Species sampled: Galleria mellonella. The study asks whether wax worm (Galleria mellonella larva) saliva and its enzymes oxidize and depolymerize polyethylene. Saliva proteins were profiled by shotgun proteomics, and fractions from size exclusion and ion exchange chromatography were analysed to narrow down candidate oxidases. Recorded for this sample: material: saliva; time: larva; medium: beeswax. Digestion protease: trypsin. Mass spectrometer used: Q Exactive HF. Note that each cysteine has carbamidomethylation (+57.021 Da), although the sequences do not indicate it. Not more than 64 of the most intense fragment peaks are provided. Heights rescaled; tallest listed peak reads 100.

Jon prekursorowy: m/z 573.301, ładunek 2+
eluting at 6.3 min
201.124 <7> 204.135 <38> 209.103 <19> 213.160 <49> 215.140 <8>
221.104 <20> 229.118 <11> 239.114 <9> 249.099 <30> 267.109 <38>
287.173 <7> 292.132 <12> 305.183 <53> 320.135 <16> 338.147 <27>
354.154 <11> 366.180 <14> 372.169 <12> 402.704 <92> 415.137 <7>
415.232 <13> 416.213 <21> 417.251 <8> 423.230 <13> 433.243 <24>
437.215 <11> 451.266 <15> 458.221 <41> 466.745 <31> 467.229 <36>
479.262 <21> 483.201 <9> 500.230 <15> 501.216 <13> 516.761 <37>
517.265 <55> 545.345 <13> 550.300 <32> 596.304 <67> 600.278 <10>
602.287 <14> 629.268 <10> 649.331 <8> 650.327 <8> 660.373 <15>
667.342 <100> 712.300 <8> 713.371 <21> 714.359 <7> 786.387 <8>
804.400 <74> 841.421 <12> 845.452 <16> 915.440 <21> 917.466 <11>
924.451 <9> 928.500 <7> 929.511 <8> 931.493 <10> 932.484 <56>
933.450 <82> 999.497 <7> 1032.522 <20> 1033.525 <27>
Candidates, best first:
1. IVEHAYQTGK - 0.99
Modifications: none
Elemental formula: C51H80N14O16
Share of listed intensity explained: 74%
Bonds covered: 9 of 9
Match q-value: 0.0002
Taxon: Galleria mellonella
Order not fixed by the main ion series: none
Annotation: 201.124 is VE-CO internal | 204.135 is y2 | 209.103 is HA internal | 213.160 is b2 | 229.118 is VE internal | 239.114 is EH-CO internal | 249.099 is EH-H2O internal | 267.109 is EH internal | 287.173 is y3-H2O | 292.132 is YQ internal | 305.183 is y3 | 320.135 is EHA-H2O internal | 338.147 is EHA internal | 366.180 is VEH internal | 372.169 is HAY internal | 402.704 is y7^2 | 415.232 is y4-H2O | 416.213 is y4-NH3 | 433.243 is y4 | 437.215 is VEHA internal | 451.266 is a4 | 458.221 is y8-H2O^2 | 467.229 is y8^2 | 479.262 is b4 | 500.230 is HAYQ internal | 516.761 is y9^2 | 550.300 is b5 | 596.304 is y5 | 649.331 is y6-H2O | 667.342 is y6 | 713.371 is b6 | 786.387 is y7-H2O | 804.400 is y7 | 841.421 is b7 | 915.440 is y8-H2O | 924.451 is b8-H2O | 933.450 is y8 | 999.497 is b9 | 1032.522 is y9